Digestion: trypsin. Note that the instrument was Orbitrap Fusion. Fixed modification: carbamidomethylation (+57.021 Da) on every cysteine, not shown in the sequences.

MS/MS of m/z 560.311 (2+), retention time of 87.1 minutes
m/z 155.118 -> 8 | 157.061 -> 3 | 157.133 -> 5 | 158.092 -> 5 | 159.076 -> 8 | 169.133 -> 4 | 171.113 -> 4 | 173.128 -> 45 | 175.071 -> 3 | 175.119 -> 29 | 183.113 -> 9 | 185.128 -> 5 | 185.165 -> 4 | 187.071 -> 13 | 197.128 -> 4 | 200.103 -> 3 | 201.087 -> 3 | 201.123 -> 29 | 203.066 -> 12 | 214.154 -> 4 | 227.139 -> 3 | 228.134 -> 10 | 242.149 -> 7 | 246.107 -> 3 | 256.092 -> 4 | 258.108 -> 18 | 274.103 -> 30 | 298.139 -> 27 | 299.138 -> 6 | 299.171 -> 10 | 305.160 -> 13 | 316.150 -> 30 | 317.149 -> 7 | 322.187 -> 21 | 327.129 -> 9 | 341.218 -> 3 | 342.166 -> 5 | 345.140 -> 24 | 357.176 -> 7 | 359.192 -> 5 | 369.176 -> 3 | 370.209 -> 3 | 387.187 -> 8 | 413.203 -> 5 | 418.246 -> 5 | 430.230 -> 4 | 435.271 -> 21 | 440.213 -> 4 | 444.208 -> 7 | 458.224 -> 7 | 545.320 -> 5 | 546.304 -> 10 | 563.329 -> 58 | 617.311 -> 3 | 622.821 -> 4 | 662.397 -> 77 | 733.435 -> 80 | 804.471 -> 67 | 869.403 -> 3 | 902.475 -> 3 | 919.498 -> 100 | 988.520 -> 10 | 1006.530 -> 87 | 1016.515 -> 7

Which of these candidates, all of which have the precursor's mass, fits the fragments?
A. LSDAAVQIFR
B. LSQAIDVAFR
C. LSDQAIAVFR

Option A, LSDAAVQIFR. Compare the matched b and y ions: 13 for A, 5 for B and 8 for C.

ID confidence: confident
Peak labels: {"919.498": "y8", "1006.530": "y9", "733.435": "y6", "662.397": "y5", "804.471": "y7", "563.329": "y4", "173.128": "a2", "316.150": "b3", "274.103": "int SDA", "175.119": "y1", "201.123": "b2", "298.139": "b3-H2O", "345.140": "int SDAA", "322.187": "y2", "435.271": "y3", "258.108": "int DAA", "187.071": "int DA", "305.160": "y2-NH3", "203.066": "int SD", "228.134": "int VQ", "546.304": "y4-NH3", "988.520": "y9-H2O", "299.171": "int AVQ", "183.113": "b2-H2O", "387.187": "b4", "159.076": "int DA-CO", "242.149": "int QI", "458.224": "b5", "357.176": "int DAAV", "545.320": "y4-H2O", "359.192": "a4", "158.092": "y1-NH3", "418.246": "y3-NH3", "256.092": "int SDA-H2O", "440.213": "b5-H2O", "430.230": "a5", "171.113": "int AV", "214.154": "int QI-CO", "902.475": "y8-NH3", "341.218": "int VQI", "175.071": "int SD-CO", "370.209": "int AAVQ", "369.176": "b4-H2O"}